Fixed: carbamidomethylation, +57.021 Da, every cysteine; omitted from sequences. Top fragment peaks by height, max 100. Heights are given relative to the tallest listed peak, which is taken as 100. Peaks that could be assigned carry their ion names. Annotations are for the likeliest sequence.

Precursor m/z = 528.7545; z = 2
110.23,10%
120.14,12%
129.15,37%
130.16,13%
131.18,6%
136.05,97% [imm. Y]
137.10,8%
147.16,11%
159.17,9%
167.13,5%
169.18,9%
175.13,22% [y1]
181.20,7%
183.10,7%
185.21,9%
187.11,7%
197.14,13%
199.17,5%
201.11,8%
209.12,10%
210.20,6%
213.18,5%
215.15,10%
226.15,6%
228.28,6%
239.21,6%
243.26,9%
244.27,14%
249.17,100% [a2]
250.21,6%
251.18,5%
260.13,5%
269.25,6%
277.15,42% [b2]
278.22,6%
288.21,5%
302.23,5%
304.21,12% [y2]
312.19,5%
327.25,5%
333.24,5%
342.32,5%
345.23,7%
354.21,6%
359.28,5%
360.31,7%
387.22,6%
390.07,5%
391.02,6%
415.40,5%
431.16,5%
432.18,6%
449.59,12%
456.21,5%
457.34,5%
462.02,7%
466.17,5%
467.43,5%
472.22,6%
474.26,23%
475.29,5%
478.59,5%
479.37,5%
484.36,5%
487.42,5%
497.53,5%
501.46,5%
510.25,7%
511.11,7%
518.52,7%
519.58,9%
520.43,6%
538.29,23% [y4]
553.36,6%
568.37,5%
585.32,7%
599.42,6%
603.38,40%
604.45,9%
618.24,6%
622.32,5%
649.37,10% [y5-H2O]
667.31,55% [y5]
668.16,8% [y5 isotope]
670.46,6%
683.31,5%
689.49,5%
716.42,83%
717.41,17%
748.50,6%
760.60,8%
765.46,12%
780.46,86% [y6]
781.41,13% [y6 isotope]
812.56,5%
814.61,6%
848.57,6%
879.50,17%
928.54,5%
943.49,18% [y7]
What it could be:
1. LYIESM[Oxidation]ER (99%)
Elemental formula: C45H73N11O16S
Calculated monoisotopic mass: 1055.4957 Da
Precursor error: -1.2 ppm
Bonds covered: 6 of 7
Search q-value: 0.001
Measured neutral mass: 1055.494 Da
Residues the ladder does not order: S5-M6

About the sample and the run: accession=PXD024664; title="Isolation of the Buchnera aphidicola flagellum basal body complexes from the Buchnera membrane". The sample under study is from Buchnera aphidicola str. APS (Acyrthosiphon pisum). Sample details: strain: APS (symbiont of Acyrthosiphon pisum); material: Buchnera cells isolated from pea aphids; host: Acyrthosiphon pisum line LSR1, 4th instar. Cleaved with trypsin. Instrument | Orbitrap Fusion. Fragment tolerance: 0.5 m/z.